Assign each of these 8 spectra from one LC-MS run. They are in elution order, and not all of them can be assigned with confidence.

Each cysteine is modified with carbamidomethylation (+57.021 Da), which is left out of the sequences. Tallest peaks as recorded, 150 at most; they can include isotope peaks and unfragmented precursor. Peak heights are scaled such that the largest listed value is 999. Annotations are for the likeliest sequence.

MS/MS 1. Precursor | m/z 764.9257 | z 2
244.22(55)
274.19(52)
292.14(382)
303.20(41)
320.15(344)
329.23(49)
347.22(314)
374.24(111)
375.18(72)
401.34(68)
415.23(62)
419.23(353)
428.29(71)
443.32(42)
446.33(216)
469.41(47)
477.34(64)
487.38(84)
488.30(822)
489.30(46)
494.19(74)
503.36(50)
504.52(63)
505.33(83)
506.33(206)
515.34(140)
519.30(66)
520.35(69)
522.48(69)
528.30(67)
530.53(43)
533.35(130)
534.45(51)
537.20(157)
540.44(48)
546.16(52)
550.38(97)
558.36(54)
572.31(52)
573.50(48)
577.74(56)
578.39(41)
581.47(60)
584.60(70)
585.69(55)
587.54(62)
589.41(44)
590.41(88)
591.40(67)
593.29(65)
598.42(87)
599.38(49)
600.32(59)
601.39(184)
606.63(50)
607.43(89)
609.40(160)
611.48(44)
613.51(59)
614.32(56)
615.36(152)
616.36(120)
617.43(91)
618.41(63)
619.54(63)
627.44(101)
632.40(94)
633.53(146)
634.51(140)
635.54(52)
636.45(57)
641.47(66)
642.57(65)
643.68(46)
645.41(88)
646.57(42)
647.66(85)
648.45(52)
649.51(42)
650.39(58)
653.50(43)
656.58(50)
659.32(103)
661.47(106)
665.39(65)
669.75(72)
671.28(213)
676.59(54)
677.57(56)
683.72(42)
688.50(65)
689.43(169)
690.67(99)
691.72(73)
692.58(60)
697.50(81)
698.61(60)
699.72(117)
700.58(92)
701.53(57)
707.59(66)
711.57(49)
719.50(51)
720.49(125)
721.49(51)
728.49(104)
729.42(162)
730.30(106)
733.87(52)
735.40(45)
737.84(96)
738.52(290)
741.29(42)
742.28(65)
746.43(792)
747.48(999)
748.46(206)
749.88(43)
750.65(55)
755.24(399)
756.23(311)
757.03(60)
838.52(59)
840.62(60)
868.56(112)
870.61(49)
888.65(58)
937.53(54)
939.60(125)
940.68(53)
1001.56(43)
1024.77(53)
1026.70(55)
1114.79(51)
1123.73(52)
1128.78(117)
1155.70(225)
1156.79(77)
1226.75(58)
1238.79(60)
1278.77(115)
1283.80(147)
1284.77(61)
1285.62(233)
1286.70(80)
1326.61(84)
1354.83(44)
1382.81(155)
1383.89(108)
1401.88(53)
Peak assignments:
ion	m/z
y3 +GVK	303.20
y4 +A	374.24
y5 +E	503.36
y6 +S	590.41
y7 +A	661.47
y9 +NI	888.65
y10 +L	1001.56
y11 +I	1114.79
b4	415.23
b5 +I	528.30
b6 +L	641.47
b8 +NI	868.56
b9 +A	939.60
b10 +S	1026.70
b11 +E	1155.70
b12 +A	1226.75
b13 +G	1283.80
b14 +V	1382.81
y9-H2O	870.61
b7-NH3	738.52
a6	613.51
b9+i	940.68
b11+i	1156.79
b13+i	1284.77
b14+i	1383.89
Call: NSGRILNIASEAGVK
How sure: 99%
Close rivals: none in contention
PTMs: none; Molecular formula: C64H113N21O22; Matched intensity: 14%

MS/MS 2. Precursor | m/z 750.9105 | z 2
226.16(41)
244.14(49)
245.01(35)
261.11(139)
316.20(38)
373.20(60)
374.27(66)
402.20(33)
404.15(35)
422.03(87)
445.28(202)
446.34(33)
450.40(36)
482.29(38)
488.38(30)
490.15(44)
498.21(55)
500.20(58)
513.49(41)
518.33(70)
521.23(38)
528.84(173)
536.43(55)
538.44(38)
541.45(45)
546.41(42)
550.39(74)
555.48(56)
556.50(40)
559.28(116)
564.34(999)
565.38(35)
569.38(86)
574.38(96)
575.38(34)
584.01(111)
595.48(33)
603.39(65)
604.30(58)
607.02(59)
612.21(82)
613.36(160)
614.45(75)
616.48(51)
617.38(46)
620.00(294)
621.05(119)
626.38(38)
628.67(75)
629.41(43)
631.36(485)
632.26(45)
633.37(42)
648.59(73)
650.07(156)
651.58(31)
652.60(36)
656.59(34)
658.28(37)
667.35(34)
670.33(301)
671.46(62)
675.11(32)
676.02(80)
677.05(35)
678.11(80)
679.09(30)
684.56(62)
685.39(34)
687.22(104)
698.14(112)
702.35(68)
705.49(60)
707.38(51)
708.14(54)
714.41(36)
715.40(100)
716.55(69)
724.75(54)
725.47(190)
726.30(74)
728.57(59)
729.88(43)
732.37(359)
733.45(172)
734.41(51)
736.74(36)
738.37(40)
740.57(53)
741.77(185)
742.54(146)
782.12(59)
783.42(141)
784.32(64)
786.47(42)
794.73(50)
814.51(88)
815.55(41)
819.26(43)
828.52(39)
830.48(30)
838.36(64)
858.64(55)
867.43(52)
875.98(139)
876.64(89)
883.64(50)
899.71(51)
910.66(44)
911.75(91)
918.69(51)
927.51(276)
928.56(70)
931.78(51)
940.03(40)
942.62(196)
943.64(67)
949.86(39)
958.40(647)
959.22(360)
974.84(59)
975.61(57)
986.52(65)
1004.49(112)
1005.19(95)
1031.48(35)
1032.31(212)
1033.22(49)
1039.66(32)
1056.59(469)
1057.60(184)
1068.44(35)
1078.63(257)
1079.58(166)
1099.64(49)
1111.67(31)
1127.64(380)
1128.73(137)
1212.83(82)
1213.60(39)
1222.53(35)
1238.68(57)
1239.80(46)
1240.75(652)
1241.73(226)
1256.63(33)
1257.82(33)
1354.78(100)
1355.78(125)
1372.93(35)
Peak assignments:
ion	m/z
y2 +NK	261.11
y3 +I	374.27
y4 +A	445.28
y5 +E	574.38
y8 +RVL	942.62
y9 +D	1057.60
b3 +PFQ	373.20
b5 +AD	559.28
b6 +R	715.40
b7 +V	814.51
b8 +L	927.51
b9 +E	1056.59
b10 +A	1127.64
b10²⁺	564.34
b11 +I	1240.75
b12 +N	1354.78
y2-NH3	244.14
y10-NH3	1111.67
y11-H2O	1238.68
y11-H2O²⁺	620.00
precursor-H2O²⁺	741.77
y4+i	446.34
y5+i	575.38
b7+i	815.55
b8+i	928.56
y8+i	943.64
b11+i	1241.73
Call: PFQADRVLEAINK
How sure: 99%
Close rivals: none in contention
PTMs: none; Molecular formula: C67H109N19O20; Matched intensity: 34%

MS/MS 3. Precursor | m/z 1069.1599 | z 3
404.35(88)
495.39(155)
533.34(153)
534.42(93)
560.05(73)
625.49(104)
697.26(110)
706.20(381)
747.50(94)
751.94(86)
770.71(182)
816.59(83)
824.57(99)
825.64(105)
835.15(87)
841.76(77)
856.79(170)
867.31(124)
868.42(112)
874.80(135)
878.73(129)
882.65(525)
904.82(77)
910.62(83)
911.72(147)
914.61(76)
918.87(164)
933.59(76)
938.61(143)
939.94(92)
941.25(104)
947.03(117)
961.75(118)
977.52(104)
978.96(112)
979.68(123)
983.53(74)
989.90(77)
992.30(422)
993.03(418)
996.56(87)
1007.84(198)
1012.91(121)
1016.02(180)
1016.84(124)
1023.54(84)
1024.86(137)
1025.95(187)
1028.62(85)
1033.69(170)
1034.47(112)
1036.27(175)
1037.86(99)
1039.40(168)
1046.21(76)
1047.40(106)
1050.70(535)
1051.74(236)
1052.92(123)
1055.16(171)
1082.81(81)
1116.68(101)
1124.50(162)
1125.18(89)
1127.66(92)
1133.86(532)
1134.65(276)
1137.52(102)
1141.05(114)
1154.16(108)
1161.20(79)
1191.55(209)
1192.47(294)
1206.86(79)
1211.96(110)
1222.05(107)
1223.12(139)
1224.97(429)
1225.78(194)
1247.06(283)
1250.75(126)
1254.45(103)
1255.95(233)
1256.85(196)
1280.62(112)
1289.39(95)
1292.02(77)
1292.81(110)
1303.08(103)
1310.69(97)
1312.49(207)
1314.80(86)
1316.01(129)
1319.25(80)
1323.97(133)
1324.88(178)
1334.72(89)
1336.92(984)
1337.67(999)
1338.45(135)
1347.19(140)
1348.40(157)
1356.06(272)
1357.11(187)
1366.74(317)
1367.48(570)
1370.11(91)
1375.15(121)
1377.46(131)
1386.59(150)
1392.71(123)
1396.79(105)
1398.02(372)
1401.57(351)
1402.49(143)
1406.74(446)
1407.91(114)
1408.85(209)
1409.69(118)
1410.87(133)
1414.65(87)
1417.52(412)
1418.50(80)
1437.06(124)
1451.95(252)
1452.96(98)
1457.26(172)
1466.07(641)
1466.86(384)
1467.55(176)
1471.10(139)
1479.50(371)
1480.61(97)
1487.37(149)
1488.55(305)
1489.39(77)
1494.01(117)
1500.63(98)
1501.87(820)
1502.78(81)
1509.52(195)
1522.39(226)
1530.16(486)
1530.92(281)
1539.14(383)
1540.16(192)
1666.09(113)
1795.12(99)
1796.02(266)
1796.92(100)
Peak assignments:
ion	m/z
y4	404.35
y5 +E	533.34
y9	1127.66
y14²⁺	835.15
y17²⁺ +RVT	1012.91
y19²⁺ +LQ[+0.9840]	1133.86
y20²⁺ +D	1191.55
y23²⁺ +SIE	1356.06
y23³⁺	904.82
y24²⁺ +T	1406.74
y25²⁺ +Y	1488.55
b11	1337.67
b22²⁺	1336.92
b23²⁺ +E	1401.57
b24²⁺ +E	1466.07
b25²⁺ +A	1501.87
b26²⁺ +G	1530.16
Call: TEYTSIEDLQ[+0.9840]RVTEESPVRCYDEEAGK
How sure: 90%
Close rivals: none in contention
PTMs: deamidation on Q10; Molecular formula: C134H209N35O54S; Matched intensity: 24%

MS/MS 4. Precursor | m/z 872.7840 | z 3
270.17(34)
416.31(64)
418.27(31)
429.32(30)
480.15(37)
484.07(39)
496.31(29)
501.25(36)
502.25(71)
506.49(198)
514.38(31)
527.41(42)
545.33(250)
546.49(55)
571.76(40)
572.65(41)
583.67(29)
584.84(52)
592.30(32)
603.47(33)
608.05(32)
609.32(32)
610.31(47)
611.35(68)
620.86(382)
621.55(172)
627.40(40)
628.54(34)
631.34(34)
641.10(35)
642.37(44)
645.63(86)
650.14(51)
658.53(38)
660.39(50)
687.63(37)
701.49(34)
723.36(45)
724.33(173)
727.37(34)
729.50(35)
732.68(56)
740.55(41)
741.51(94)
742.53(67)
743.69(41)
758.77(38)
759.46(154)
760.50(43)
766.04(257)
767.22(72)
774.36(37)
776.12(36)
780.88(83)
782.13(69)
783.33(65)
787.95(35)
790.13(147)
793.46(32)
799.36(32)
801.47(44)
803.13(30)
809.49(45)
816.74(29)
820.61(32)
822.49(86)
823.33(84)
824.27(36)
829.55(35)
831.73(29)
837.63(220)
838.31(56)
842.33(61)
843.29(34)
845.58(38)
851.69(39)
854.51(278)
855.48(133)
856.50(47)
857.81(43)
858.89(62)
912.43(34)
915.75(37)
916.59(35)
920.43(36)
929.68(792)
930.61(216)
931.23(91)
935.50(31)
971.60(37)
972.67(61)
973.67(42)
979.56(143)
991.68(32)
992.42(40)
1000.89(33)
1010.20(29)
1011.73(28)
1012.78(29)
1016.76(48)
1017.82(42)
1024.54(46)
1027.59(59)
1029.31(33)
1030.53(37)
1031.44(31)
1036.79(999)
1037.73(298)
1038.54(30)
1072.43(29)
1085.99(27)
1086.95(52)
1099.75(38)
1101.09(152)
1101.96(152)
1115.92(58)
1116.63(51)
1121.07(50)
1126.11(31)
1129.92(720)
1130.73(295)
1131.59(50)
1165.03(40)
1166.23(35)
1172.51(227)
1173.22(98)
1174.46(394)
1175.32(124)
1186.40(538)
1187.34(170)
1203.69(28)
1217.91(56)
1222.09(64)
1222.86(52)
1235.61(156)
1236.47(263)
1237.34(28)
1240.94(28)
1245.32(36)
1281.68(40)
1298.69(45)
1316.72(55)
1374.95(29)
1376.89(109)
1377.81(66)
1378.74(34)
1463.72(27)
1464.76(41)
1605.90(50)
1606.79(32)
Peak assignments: no assignments
Call: none found

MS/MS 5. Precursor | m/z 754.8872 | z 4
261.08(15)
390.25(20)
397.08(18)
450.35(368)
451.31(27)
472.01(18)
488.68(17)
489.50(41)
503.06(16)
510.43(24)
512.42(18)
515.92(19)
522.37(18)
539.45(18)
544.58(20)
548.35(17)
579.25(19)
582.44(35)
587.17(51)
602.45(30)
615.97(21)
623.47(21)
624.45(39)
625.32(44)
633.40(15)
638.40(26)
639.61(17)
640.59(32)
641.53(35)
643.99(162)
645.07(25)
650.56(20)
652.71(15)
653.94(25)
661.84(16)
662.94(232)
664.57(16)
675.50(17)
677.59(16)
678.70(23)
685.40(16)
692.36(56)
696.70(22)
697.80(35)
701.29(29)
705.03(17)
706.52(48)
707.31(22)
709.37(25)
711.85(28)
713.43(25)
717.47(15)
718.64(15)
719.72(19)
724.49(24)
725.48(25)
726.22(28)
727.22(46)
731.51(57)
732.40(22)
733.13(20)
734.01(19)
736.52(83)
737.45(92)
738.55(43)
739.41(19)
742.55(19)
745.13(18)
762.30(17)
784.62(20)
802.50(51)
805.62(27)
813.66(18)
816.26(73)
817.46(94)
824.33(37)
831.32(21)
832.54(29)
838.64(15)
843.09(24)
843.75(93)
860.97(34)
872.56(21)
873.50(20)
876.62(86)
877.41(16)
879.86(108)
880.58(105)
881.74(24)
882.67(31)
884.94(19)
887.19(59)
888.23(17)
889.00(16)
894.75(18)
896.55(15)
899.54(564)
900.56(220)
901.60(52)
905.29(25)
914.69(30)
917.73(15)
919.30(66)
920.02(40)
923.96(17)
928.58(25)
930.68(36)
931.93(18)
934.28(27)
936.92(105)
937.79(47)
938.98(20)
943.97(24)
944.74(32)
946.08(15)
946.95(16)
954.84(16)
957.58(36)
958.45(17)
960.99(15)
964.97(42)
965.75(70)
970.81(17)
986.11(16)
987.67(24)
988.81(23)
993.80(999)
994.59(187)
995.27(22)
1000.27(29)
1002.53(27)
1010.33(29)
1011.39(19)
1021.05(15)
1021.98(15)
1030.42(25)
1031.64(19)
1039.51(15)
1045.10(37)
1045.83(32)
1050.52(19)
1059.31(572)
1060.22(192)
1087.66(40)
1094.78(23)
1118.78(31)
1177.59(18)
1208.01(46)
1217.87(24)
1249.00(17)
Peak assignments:
ion	m/z
y3 +ENK	390.25
y5 +LV	602.45
y6 +E	731.51
y7 +A	802.50
y8 +P	899.54
y8²⁺	450.35
y10 +GM	1087.66
b15²⁺	879.86
b16²⁺ +L	936.92
b17³⁺ +G	643.99
b18²⁺ +G	993.80
b18³⁺	662.94
b19²⁺ +M	1059.31
y6+i	732.40
y8+i	900.56
Call: VSHLPDDQFLDHIIQLGGMPAELVENK via the M+1 peak
How sure: 85%
Close rivals: none in contention
PTMs: none; Molecular formula: C134H211N35O42S; Matched intensity: 46%

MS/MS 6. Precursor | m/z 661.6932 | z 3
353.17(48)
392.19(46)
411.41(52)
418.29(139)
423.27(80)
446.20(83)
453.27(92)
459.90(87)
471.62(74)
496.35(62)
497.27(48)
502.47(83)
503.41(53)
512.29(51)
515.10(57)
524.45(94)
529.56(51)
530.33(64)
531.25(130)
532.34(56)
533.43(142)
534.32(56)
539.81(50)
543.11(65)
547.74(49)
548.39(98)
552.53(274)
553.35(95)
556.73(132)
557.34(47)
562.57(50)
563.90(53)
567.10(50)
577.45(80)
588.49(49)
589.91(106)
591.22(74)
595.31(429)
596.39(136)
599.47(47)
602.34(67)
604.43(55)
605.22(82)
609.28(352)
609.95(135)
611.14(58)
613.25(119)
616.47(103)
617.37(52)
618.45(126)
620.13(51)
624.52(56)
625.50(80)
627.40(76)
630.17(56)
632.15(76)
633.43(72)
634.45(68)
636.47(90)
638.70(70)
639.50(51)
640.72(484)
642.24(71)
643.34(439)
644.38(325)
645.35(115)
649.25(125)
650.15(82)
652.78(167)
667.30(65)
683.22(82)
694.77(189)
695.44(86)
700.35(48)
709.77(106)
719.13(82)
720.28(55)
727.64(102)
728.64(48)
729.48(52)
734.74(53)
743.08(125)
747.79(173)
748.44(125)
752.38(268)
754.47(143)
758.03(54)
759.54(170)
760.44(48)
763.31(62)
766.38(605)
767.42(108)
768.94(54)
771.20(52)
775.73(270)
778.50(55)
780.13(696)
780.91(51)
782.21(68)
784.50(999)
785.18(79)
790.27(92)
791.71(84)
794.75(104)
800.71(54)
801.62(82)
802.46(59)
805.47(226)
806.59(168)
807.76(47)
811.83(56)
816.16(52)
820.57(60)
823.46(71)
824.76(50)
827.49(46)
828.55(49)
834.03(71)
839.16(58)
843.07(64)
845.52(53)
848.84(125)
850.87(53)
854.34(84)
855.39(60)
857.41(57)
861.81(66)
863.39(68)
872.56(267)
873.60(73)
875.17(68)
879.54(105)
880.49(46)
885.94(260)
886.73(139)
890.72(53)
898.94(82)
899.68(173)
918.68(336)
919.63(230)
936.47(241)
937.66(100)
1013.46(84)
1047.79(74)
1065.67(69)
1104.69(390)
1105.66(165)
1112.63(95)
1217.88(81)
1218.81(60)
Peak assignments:
ion	m/z
y3 +FEK	423.27
y5 +DE	667.30
y6 +V	766.38
y7 +L	879.54
y8 +G	936.47
y9²⁺ +E	533.43
y10²⁺ +I	589.91
y16²⁺	885.94
b5	496.35
b6 +V	595.31
b8 +PL	805.47
b9²⁺ +I	459.90
b11 +EG	1104.69
b12²⁺ +L	609.28
y5-H2O	649.25
b10²⁺ or y9-H2O²⁺	524.45
b9 or b17²⁺	918.68
b6+i	596.39
y6+i	767.42
y7+i	880.49
y8+i	937.66
b11+i	1105.66
Call: IVGPEVPLIEGLVDEFEK
How sure: 99%
Close rivals: none in contention
PTMs: none; Molecular formula: C92H147N19O29; Matched intensity: 24%

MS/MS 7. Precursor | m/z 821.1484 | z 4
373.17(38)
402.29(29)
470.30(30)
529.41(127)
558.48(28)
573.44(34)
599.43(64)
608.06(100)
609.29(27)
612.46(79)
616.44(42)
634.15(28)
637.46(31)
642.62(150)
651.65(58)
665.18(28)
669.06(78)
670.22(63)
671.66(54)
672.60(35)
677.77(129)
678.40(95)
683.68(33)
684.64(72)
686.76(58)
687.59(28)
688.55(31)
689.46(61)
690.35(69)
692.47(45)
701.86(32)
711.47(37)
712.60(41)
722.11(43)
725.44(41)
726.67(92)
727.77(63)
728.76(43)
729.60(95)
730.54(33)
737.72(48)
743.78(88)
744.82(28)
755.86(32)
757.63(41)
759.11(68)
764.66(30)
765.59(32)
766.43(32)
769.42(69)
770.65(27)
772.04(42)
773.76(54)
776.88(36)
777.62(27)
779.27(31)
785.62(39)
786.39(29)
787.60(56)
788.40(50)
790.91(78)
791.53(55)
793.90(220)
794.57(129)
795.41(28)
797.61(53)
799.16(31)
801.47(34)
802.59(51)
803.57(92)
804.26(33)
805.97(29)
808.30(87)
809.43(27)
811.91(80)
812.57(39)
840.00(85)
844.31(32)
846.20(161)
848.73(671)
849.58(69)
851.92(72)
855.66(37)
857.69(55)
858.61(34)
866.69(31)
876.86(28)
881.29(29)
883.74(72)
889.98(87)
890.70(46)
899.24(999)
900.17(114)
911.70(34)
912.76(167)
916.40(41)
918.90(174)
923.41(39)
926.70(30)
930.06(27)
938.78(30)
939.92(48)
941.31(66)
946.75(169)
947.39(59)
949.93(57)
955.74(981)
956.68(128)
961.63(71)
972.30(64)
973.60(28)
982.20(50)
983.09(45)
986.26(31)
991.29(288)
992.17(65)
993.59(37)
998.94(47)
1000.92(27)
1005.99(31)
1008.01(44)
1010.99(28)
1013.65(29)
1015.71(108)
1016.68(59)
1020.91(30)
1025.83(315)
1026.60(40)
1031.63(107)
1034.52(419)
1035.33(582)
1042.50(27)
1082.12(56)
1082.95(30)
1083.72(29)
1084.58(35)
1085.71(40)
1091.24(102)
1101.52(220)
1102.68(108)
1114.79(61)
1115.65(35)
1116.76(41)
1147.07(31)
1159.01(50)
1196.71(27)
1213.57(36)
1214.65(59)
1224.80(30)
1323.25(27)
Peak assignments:
ion	m/z
y13²⁺	726.67
y15²⁺ +DE	848.73
y16²⁺ +T	899.24
y17²⁺ +L	955.74
y18²⁺ +A	991.29
y19²⁺ +S	1034.52
y20²⁺ +I	1091.24
b5	529.41
b7 +SI	729.60
b10 +QDE	1101.52
b11 +I	1214.65
b11²⁺	608.06
b15²⁺	793.90
y6-H2O	678.40
b7+i	730.54
b10+i	1102.68
Call: ATDLQSIQDEISALTDEIDGISNRTEFN[+0.9840]GK
How sure: 80%
Close rivals: ATDLQSIQDEISALTDEIDGISN[+0.9840]RTEFNGK 15%

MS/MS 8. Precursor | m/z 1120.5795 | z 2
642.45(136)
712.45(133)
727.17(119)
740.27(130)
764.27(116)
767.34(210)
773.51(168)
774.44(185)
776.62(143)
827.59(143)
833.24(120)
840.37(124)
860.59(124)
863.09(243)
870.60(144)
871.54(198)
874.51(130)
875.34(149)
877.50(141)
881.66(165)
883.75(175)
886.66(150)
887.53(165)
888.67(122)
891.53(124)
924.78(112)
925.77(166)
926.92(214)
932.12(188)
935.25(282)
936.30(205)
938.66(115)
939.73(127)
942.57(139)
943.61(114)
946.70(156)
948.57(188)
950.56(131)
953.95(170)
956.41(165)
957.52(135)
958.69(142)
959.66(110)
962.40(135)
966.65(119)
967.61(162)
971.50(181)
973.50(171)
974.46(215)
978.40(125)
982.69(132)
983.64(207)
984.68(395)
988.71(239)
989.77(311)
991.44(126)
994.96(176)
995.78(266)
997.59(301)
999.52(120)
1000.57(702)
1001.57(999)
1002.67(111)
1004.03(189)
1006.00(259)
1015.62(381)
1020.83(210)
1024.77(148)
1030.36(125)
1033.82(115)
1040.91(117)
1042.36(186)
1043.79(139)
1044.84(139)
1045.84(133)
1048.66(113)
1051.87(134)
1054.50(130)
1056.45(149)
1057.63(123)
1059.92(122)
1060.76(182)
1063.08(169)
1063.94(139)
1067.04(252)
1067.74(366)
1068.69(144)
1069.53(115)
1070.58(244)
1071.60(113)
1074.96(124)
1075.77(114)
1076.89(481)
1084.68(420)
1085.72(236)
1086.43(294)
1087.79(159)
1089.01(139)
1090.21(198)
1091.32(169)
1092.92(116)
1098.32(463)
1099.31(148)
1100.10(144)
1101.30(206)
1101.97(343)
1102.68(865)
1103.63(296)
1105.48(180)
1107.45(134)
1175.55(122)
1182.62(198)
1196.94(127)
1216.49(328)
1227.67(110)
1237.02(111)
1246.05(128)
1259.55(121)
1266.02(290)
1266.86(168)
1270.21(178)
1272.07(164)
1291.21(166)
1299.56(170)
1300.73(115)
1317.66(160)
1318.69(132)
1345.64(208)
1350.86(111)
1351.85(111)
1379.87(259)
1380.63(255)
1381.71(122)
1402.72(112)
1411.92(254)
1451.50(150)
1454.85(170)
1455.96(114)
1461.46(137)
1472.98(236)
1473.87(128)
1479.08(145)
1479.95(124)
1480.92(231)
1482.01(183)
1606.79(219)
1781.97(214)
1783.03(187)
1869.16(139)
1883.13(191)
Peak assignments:
ion	m/z
y8	874.51
y12	1379.87
y13 +T	1480.92
y16 +GPF	1781.97
b9	860.59
b10 +N	974.46
b11 +M	1105.48
y13+i	1482.01
y16+i	1783.03
Call: ISGISGPFTNMMESVLAFLPK via the M+1 peak
How sure: 40%
Close rivals: none in contention

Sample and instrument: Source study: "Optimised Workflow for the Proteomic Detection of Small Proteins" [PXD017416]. Source species: Bacillus subtilis subsp. subtilis str. 168. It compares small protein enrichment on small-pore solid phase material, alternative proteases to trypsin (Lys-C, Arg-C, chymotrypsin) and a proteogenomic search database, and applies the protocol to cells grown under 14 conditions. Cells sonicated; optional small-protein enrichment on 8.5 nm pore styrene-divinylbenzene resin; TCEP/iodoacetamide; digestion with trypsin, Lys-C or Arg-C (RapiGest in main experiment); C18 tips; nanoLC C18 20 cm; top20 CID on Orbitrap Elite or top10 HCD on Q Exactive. Cleavage enzyme: trypsin. The method of fragmentation was CID. The fragment scans are low resolution (about ±0.5 m/z).